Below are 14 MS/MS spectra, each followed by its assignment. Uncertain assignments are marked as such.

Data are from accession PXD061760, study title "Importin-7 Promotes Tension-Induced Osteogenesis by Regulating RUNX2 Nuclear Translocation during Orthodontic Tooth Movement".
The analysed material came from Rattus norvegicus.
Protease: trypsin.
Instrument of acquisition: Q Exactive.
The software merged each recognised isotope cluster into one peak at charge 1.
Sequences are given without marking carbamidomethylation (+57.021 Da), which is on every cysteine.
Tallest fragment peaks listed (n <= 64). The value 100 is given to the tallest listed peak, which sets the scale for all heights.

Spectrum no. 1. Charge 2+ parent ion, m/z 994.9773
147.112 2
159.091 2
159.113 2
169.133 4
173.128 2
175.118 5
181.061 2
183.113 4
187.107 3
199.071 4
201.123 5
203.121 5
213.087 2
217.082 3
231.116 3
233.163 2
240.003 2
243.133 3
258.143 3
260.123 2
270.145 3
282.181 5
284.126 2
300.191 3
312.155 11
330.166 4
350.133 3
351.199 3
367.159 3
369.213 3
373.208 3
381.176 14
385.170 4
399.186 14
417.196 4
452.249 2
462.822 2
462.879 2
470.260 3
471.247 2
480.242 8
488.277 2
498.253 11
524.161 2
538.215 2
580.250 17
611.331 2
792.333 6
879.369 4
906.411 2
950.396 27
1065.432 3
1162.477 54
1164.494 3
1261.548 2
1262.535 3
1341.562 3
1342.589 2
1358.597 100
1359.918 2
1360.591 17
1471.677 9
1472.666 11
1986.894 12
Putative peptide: ESLSVLPVPDASPDCASSR as its M+2 isotope
Confidence: 99%
PTMs: only the fixed ones
Theoretical neutral mass: 1985.9364 Da
Observed mass: 1987.940 Da (M+2 peak)
Fragment assignments: 1358.597 -> y13, 1162.477 -> y11, 950.396 -> y9, 580.250 -> y5, 399.186 -> b4-H2O, 312.155 -> b3-H2O, 498.253 -> b5-H2O, 1471.677 -> y14, 480.242 -> internal PVPDA, 792.333 -> y7, 201.123 -> internal SL, 282.181 -> internal LSV-H2O, 175.118 -> y1, 183.113 -> internal SL-H2O, 199.071 -> b2-H2O, 879.369 -> y8, 330.166 -> b3, 417.196 -> b4, 187.107 -> internal SV, 300.191 -> internal LSV, 1065.432 -> y10, 1341.562 -> y13-NH3, 217.082 -> b2, 1261.548 -> y12, 213.087 -> internal PD, 173.128 -> internal SL-CO, 159.113 -> internal SV-CO, 611.331 -> b6-H2O, 284.126 -> internal PDA

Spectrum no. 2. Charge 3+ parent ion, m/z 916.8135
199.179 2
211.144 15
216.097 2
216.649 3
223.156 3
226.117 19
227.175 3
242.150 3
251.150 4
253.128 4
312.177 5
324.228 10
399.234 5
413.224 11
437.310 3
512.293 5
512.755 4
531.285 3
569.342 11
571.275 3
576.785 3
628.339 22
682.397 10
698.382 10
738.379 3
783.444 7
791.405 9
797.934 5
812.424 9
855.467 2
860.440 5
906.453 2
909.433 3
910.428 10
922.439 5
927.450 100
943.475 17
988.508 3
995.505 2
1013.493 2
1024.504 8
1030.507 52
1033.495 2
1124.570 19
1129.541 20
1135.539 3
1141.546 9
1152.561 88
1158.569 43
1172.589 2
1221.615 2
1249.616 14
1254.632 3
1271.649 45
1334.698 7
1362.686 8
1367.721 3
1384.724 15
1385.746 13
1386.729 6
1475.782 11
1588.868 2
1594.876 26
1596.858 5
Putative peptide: RLEGIENDPQPILLQSCTGLVTHR as its M+2 isotope
Confidence: 99%
PTMs: only the fixed ones
Theoretical neutral mass: 2745.4232 Da
Observed mass: 2747.419 Da (M+2 peak)
Fragment assignments: 927.450 -> b8, 1152.561 -> b10, 1030.507 -> y9, 1271.649 -> y11, 1158.569 -> y10, 1594.876 -> y14, 1124.570 -> a10, 226.117 -> internal PQ, 943.475 -> y8, 211.144 -> internal PI, 1384.724 -> y12, 1249.616 -> b11, 1475.782 -> b13, 413.224 -> y3, 569.342 -> b5, 682.397 -> y6, 910.428 -> b8-NH3, 324.228 -> internal PIL, 698.382 -> b6, 1141.546 -> y10-NH3, 812.424 -> b7, 1362.686 -> b12, 1024.504 -> b9, 783.444 -> y7, 1334.698 -> a12, 312.177 -> y2, 399.234 -> b3, 512.293 -> y4, 797.934 -> y14++, 512.755 -> b9++, 571.275 -> y10-NH3++, 437.310 -> internal PILL, 576.785 -> b10++, 227.175 -> internal IL, 909.433 -> b8-H2O, 242.150 -> internal LQ, 1135.539 -> b10-NH3, 1254.632 -> y11-NH3, 1588.868 -> b14, 199.179 -> internal IL-CO, 1221.615 -> a11, 216.097 -> internal QS

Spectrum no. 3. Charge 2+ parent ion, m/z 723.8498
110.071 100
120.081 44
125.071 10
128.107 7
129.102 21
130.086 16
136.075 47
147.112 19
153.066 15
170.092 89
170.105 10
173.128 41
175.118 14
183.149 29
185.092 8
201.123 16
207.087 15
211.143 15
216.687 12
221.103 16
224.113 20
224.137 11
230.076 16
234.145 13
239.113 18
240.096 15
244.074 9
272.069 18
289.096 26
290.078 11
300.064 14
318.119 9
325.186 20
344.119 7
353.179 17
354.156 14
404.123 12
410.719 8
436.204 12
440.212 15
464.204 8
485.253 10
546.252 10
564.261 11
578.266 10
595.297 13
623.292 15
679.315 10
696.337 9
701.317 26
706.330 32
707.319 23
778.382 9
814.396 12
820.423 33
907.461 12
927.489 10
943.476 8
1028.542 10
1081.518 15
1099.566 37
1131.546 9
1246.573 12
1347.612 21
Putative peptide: VTDGMFLEALNSK and a sodium ion in place of a proton (+21.982 Da), position not fixed by the fragments
Confidence: 75%
Next best: something unlisted, 25%
Observed mass: 1445.685 Da
Fragment assignments: 120.081 -> F immonium, 173.128 -> a2, 1347.612 -> y12, 129.102 -> y1-H2O, 147.112 -> y1, 201.123 -> b2, 130.086 -> y1-NH3, 234.145 -> y2, 1246.573 -> y11, 1131.546 -> y10, 943.476 -> y8

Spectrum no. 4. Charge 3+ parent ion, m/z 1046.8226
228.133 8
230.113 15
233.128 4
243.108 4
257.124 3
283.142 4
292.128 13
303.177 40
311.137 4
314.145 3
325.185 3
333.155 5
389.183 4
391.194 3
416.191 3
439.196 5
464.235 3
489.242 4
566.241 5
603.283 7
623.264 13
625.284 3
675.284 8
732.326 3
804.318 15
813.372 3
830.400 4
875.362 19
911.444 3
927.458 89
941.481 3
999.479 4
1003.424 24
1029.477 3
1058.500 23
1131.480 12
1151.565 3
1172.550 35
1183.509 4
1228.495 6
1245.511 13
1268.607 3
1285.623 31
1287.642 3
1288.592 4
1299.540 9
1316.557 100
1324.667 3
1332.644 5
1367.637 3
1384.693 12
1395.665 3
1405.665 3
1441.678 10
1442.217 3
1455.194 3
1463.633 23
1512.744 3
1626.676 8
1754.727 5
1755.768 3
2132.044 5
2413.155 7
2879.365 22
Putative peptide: QTPEFEQFHYQYFCPLRRWFACK
Confidence: 30%
Next best: CPSTEEWIQKM(+15.99)WYIYTMEYYSAIK as its M+2 isotope, 10%; something unlisted, 60%
Different peptides fit this precursor.
Observed mass: 3137.446 Da
Fragment assignments for the leading candidate: 230.113 -> b2, 603.283 -> b5, 2132.044 -> y15, 732.326 -> b6, 1455.194 -> y21++, 1268.607 -> y18++

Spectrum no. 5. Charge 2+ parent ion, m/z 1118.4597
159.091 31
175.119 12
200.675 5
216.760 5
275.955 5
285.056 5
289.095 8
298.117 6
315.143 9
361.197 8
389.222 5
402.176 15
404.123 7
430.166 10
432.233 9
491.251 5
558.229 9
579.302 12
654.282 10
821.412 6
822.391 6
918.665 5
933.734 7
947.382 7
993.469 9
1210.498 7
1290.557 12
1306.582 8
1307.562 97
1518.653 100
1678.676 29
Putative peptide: AGDWQCPNPGCGNQN(+0.98)FAWR
Confidence: 65%
Next best: AGDWQCPNPGCGN(+0.98)QNFAWR, 30%
The fragments leave the site open.
Observed mass: 2234.905 Da
Fragment assignments for the leading candidate: 1518.653 -> y13, 1307.562 -> y11, 159.091 -> W immonium, 1678.676 -> y14, 402.176 -> a4, 175.119 -> y1, 579.302 -> y4, 430.166 -> b4, 654.282 -> y11++, 432.233 -> y3, 315.143 -> internal WQ, 558.229 -> b5, 361.197 -> y2, 289.095 -> internal QC, 1210.498 -> y10, 822.391 -> y6

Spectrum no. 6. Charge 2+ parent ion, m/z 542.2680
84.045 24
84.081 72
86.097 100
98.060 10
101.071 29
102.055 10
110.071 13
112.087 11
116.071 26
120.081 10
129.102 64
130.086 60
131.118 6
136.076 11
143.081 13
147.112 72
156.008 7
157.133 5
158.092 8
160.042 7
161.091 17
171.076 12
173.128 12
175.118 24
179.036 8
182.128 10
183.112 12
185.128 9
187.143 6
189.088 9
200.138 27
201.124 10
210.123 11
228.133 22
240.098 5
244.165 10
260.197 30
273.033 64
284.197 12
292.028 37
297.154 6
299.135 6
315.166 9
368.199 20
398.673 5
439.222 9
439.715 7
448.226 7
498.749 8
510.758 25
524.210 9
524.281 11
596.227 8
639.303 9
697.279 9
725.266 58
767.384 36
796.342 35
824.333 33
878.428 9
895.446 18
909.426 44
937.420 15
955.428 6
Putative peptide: STQGAEEVLK + a sodium ion in place of a proton (+21.982 Da) (site open)
Confidence: 90%
Observed mass: 1082.521 Da
Fragment assignments: 86.097 -> L/I immonium, 147.112 -> y1, 84.081 -> K-NH3 immonium, 129.102 -> y1-H2O, 130.086 -> y1-NH3, 725.266 -> b7, 909.426 -> a9, 767.384 -> y7, 796.342 -> a8, 824.333 -> b8, 260.197 -> y2, 101.071 -> Q immonium, 84.045 -> E-H2O immonium, 895.446 -> y8, 161.091 -> a2, 937.420 -> b9, 171.076 -> b2-H2O, 102.055 -> E immonium, 189.088 -> b2, 439.222 -> y8-H2O++, 878.428 -> y8-NH3, 596.227 -> b6, 498.749 -> y9++, 448.226 -> y8++, 439.715 -> y8-NH3++, 299.135 -> b3-H2O

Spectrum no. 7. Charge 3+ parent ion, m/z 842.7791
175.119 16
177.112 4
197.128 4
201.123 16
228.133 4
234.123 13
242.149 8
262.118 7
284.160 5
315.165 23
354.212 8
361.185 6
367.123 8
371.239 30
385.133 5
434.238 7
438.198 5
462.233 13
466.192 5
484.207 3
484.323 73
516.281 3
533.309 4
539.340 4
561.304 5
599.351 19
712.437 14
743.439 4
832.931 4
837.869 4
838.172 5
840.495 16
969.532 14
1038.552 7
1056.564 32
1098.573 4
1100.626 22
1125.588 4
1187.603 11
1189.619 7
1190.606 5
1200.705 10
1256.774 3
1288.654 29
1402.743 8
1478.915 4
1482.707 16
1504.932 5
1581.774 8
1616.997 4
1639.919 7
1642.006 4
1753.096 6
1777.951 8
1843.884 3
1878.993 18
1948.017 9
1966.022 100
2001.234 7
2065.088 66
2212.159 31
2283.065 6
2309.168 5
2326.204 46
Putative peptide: none found
Observed mass: 2525.315 Da

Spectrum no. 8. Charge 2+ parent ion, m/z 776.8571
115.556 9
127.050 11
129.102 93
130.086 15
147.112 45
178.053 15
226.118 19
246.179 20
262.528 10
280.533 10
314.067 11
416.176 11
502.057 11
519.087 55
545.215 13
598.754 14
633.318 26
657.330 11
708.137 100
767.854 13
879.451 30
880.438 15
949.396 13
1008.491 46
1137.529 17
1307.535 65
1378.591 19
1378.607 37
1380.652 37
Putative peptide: GDDKEEGPVTEQVK and a sodium ion in place of a proton (+21.982 Da), position not fixed by the fragments
Confidence: 90%
Observed mass: 1551.700 Da
Fragment assignments: 129.102 -> y1-H2O, 1307.535 -> b12, 1008.491 -> y9, 147.112 -> y1, 1380.652 -> y12, 879.451 -> y8, 633.318 -> y11++, 246.179 -> y2, 1137.529 -> y10, 130.086 -> y1-NH3, 767.854 -> p-H2O++, 545.215 -> b5, 416.176 -> b4

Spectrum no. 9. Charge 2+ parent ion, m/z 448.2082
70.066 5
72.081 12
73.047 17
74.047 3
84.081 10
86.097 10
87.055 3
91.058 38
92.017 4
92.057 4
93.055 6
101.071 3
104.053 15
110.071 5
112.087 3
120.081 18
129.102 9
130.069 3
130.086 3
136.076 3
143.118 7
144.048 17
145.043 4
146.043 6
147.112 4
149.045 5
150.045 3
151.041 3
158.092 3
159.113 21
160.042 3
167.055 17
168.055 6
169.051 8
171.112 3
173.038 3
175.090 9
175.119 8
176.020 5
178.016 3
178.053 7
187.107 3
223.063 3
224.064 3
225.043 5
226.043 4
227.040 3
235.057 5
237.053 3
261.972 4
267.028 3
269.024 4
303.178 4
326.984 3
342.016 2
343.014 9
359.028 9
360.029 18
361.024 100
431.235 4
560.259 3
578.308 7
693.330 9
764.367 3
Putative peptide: MADFQAGR
Confidence: 90%
PTMs: none
Theoretical neutral mass: 894.4018 Da
Precursor error: +0.1 ppm
Observed mass: 894.402 Da
Fragment assignments: 120.081 -> F immonium, 104.053 -> M immonium, 175.090 -> a2, 693.330 -> y6, 175.119 -> y1, 578.308 -> y5, 431.235 -> y4, 303.178 -> y3, 764.367 -> y7, 101.071 -> Q immonium, 158.092 -> y1-NH3, 112.087 -> R-NH3 immonium

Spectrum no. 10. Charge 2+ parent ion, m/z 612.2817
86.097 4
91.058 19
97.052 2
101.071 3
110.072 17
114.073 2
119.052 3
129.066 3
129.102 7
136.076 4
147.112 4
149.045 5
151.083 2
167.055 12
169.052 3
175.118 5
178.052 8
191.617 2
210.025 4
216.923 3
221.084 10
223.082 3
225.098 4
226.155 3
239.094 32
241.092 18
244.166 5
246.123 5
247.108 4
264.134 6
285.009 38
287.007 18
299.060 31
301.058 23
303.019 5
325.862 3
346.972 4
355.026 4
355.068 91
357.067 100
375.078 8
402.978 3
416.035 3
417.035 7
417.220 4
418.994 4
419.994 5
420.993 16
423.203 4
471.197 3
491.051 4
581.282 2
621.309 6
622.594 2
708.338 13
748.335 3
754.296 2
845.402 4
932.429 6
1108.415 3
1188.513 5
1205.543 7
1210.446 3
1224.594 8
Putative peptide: QYSHSGFGQGR
Confidence: 90%
PTMs: none
Theoretical neutral mass: 1222.5479 Da
Precursor error: +0.7 ppm
Observed mass: 1222.549 Da
Fragment assignments: 110.072 -> H immonium, 708.338 -> y7, 264.134 -> a2, 621.309 -> y6, 932.429 -> y9, 175.118 -> y1, 845.402 -> y8, 417.220 -> y4, 136.076 -> Y immonium, 423.203 -> y8++, 101.071 -> a1

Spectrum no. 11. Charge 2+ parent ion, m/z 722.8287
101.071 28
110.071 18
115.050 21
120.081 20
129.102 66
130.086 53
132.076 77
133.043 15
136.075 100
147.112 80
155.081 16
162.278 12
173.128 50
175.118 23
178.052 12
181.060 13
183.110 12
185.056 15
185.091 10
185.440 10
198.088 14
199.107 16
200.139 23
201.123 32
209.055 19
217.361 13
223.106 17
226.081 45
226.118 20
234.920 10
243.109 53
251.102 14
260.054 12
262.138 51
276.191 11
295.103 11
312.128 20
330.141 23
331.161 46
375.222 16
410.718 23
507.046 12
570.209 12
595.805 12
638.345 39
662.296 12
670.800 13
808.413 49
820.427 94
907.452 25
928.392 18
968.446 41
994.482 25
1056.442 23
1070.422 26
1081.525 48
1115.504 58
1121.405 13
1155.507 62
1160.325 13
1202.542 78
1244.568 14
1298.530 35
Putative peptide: no confident match
Observed mass: 1443.643 Da

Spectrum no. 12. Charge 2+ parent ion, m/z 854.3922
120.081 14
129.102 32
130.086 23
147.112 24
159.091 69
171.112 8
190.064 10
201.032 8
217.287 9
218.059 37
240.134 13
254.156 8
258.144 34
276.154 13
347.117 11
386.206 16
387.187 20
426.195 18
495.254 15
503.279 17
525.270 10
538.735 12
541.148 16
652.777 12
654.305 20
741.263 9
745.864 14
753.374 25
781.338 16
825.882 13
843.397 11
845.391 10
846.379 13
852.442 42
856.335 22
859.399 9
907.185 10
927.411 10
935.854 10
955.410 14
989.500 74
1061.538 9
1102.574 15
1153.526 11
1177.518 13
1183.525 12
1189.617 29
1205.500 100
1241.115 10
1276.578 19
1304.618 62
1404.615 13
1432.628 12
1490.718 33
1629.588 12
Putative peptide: GCWDSIHVVEVQEK, carrying a sodium ion in place of a proton (+21.982 Da) at an undetermined site
Confidence: 90%
Observed mass: 1706.770 Da
Fragment assignments: 1205.500 -> b10, 989.500 -> y8, 159.091 -> W immonium, 852.442 -> y7, 218.059 -> b2, 258.144 -> y2-H2O, 1490.718 -> y12, 129.102 -> y1-H2O, 1189.617 -> y10, 753.374 -> y6, 147.112 -> y1, 130.086 -> y1-NH3, 856.335 -> b7, 654.305 -> y5, 387.187 -> y3-NH3, 503.279 -> y4, 781.338 -> b13++, 386.206 -> y3-H2O, 495.254 -> y8++, 1102.574 -> y9, 745.864 -> y12++, 955.410 -> b8, 276.154 -> y2, 825.882 -> y13++, 1432.628 -> b12, 347.117 -> internal CW, 845.391 -> p-H2O++, 190.064 -> a2, 927.411 -> a8

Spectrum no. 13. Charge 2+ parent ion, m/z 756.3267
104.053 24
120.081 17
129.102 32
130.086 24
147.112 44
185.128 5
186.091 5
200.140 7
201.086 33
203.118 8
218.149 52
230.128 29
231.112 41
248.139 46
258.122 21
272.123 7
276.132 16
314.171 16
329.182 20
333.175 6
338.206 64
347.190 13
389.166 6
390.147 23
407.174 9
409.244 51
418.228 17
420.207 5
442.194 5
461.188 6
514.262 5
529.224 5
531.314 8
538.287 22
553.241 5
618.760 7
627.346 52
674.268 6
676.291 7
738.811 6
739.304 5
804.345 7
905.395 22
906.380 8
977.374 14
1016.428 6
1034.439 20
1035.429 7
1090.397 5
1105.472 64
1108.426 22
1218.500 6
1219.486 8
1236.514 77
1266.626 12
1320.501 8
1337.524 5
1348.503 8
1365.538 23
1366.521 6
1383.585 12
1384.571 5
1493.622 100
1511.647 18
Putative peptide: QFMAETQFSSGEK + a sodium ion in place of a proton (+21.982 Da) (site open)
Confidence: 90%
Observed mass: 1510.639 Da
Fragment assignments: 1236.514 -> y11, 1105.472 -> y10, 248.139 -> a2, 147.112 -> y1, 201.086 -> internal AE, 129.102 -> y1-H2O, 130.086 -> y1-NH3, 104.053 -> M immonium, 1365.538 -> b12, 390.147 -> b3-NH3, 905.395 -> y8, 258.122 -> b2-H2O, 1034.439 -> y9, 1511.647 -> p, 120.081 -> F immonium, 276.132 -> b2, 1383.585 -> y12, 407.174 -> b3, 1219.486 -> y11-NH3, 1348.503 -> b12-NH3, 804.345 -> y7, 676.291 -> y6, 618.760 -> y11++, 389.166 -> b3-H2O, 1218.500 -> y11-H2O, 461.188 -> b4-NH3, 1016.428 -> y9-H2O, 442.194 -> y4, 553.241 -> y10++, 529.224 -> y5

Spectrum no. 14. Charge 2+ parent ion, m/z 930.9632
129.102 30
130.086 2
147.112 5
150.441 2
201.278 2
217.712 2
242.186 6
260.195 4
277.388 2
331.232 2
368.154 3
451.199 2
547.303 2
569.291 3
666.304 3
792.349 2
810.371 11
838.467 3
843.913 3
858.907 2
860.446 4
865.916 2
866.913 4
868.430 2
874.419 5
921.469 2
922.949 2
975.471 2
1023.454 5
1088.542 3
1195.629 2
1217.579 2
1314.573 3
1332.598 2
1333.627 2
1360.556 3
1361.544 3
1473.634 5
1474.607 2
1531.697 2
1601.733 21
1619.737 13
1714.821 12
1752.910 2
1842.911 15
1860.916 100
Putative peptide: LKGTEDELDKYSEALK and a sodium ion in place of a proton (+21.982 Da), position not fixed by the fragments
Confidence: 90%
Observed mass: 1859.912 Da
Fragment assignments: 1860.916 -> p, 129.102 -> y1-H2O, 1601.733 -> b14, 1619.737 -> y14, 1714.821 -> b15, 810.371 -> y14++, 242.186 -> b2, 874.419 -> y15++, 1023.454 -> b9, 147.112 -> y1, 260.195 -> y2, 838.467 -> y7, 130.086 -> y1-NH3, 331.232 -> y3, 975.471 -> y8, 868.430 -> b8-H2O, 547.303 -> y5